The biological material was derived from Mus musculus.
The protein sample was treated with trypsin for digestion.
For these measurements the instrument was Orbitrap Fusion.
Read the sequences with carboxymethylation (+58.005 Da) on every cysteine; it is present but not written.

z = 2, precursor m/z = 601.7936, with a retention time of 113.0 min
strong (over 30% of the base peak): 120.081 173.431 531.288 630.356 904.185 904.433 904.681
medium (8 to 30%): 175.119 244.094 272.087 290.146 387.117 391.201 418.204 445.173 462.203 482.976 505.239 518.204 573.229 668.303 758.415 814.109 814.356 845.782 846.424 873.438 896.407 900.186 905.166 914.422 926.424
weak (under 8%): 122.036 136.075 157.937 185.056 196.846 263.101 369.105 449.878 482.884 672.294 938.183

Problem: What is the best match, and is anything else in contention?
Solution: (pyro)-QAFDQVLQDR [firm]

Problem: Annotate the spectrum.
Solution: imm. F at 120.08 | y1 at 175.12 | y2 at 290.15 | y3 at 418.20 | b4 at 445.17 | y4 at 531.29 | b5 at 573.23 | y5 at 630.36 | b6 at 672.29 | y6 at 758.42 | y7 at 873.44 | b8-NH3 at 896.41

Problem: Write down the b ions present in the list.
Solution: b4, b5 and b6.

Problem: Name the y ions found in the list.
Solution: y1, y2, y3, y4, y5, y6 and y7.